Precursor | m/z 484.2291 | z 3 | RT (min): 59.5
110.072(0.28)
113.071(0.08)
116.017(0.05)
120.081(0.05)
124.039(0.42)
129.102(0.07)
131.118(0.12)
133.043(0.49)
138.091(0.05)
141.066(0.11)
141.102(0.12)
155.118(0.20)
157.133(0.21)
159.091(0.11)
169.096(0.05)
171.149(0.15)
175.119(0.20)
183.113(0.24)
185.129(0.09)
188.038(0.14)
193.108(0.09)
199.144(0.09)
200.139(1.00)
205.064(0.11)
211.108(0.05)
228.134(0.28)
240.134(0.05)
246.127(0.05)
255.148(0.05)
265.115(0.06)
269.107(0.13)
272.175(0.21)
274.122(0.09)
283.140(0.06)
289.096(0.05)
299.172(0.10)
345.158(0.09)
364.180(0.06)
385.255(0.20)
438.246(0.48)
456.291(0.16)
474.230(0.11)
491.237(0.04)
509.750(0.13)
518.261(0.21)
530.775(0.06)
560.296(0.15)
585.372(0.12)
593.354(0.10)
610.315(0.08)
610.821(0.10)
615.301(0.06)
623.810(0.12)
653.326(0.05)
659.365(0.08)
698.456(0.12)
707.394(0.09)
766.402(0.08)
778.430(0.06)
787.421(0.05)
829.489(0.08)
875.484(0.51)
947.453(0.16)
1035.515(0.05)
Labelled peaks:
- y1-H2O, 129.102
- imm(C(cam)), 133.043
- b2-CH4SO, 141.066
- imm(W), 159.091
- b2, 205.064
- y7++, 474.230
- y8++, 530.775
- y4, 560.296
- y9-NH3++, 615.301
- y9++, 623.810
- y5, 659.365
- y6, 787.421
- y7, 947.453
Leading candidate: GM(+15.99)WIC(+57.02)QVC(+57.02)RPK 0.90
Calculated monoisotopic mass: 1449.6679 Da | Error: -1.7 ppm | Protein match: Histone acetyltransferase KAT6B (Kat6b, Q8BRB7) | Location: 311-321

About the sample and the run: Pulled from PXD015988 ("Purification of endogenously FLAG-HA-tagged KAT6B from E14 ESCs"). The sample originates from Mus musculus. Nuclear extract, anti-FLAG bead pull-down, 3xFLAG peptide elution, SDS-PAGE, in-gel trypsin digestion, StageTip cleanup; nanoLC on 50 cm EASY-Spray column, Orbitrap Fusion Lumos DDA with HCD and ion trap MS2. Conditions of this sample: strain: E14 embryonic stem cells; material: nuclear extract; genotype: endogenous N-terminal FLAG-HA-tagged Kat6b; treatment: FLAG affinity purification, bait KAT6B; extract: anti-FLAG pull-down eluate, in-gel trypsin digest. Protein cleavage by trypsin. The measurements used Orbitrap Fusion Lumos as the mass spectrometer and HCD for fragmentation.